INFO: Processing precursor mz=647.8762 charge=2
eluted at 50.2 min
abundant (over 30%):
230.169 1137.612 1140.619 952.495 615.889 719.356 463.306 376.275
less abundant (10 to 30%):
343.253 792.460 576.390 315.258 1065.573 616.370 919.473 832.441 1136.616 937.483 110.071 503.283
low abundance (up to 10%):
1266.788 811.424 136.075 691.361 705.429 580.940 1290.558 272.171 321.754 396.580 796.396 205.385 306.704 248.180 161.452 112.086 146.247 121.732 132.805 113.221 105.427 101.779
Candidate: [TMT6plex]-LC[Carbamidomethyl]SEISK[TMT6plex] [99%]
Modified residues: a TMT 6/10/11-plex tag on the N-terminus, carbamidomethylation on C2 and a TMT 6/10/11-plex tag on K7; Calculated monoisotopic mass: 1293.7368 Da; Mass error: +0.8 ppm; Matched intensity: 51%; Cleavages seen: 6 of 6; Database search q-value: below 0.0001; Protein: Aminoglycoside phosphotransferase domain-containing protein (ACAD10, A0ABI8ACX2); Location: 108-114; Measured neutral mass: 1293.738 Da
What each peak is: [(230.169, "intact tag"), (315.258, "a1"), (343.253, "b1"), (376.275, "y1"), (463.306, "y2"), (503.283, "b2"), (576.390, "y3"), (691.361, "a4"), (705.429, "y4"), (719.356, "b4"), (792.460, "y5"), (832.441, "b5"), (919.473, "b6"), (952.495, "y6")]

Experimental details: Taxon: Felis catus. Recorded for this sample: material: kidney cortex. Protein cleavage by trypsin. Source instrument: Orbitrap Fusion Lumos.